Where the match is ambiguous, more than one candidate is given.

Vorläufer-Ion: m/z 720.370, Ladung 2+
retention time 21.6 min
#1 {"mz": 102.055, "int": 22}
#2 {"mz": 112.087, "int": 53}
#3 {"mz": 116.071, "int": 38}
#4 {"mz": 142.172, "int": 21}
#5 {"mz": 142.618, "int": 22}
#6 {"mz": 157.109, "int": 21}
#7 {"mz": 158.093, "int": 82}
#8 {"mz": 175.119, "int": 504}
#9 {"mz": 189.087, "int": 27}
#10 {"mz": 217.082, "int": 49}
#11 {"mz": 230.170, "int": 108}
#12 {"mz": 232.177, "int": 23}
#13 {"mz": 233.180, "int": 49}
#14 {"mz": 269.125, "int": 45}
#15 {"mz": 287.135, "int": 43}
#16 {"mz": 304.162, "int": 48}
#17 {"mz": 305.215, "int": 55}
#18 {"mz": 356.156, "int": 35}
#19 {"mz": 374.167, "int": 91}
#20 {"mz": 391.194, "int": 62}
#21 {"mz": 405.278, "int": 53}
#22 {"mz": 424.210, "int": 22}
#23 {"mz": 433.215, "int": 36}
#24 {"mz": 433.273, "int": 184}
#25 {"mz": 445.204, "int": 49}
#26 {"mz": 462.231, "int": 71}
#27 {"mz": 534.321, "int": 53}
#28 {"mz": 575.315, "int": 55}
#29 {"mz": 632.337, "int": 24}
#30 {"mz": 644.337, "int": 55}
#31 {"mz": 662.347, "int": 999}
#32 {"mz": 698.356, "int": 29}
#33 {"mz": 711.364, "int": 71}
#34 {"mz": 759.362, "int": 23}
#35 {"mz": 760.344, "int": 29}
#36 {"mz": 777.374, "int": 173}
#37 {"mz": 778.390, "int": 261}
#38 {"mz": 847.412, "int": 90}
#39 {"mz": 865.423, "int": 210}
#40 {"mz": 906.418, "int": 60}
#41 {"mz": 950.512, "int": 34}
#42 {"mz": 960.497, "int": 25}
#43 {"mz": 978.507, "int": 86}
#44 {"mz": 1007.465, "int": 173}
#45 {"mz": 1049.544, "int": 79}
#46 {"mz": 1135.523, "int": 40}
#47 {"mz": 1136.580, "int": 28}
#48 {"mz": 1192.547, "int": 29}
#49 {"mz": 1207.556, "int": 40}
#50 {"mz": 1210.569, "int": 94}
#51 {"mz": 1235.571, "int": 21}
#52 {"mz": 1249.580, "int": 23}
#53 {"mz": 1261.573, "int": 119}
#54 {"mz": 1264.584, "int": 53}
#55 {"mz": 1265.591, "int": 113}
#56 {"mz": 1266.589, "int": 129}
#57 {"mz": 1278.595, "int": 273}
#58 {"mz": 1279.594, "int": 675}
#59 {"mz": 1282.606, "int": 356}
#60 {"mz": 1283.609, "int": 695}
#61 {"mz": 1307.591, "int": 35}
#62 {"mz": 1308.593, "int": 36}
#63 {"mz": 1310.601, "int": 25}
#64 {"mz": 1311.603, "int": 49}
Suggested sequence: [+304.2071]-QTEDSLASER, 99%
PTMs: a TMTpro tag on the N-terminus; Formula: C52[13C]7H99N15[15N]2O24; Calculated monoisotopic mass: 1438.7224 Da; Explained intensity: 55%; Bonds covered: 9 of 9; Taxon: Homo sapiens; Order not fixed by the main ion series: none
Peak labels: 175.119 y1 | 304.162 y2 | 391.194 y3 | 462.231 y4 | 575.315 y5 | 662.347 y6 | 777.374 y7 | 906.418 y8 | 1007.465 y9 | 433.273 b1 | 534.321 b2 | 778.390 b4 | 865.423 b5 | 978.507 b6 | 1049.544 b7 | 1136.580 b8 | 157.109 y1-H2O | 158.093 y1-NH3 | 287.135 y2-NH3 | 374.167 y3-NH3 | 445.204 y4-NH3 | 644.337 y6-H2O | 759.362 y7-H2O | 760.344 y7-NH3 | 847.412 b5-H2O | 960.497 b6-H2O | 405.278 a1 | 950.512 a6 | 711.364 parent-H2O++ | 189.087 int. SE-CO | 217.082 int. SE | 102.055 imm E | 112.087 imm R-NH3 | 305.215 cleaved tag

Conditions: Recorded for this sample: organism: Homo sapiens; influenza A virus; strain: A549; material: cells; fraction: F13. Proteolysis was carried out with trypsin. Fragmented using HCD.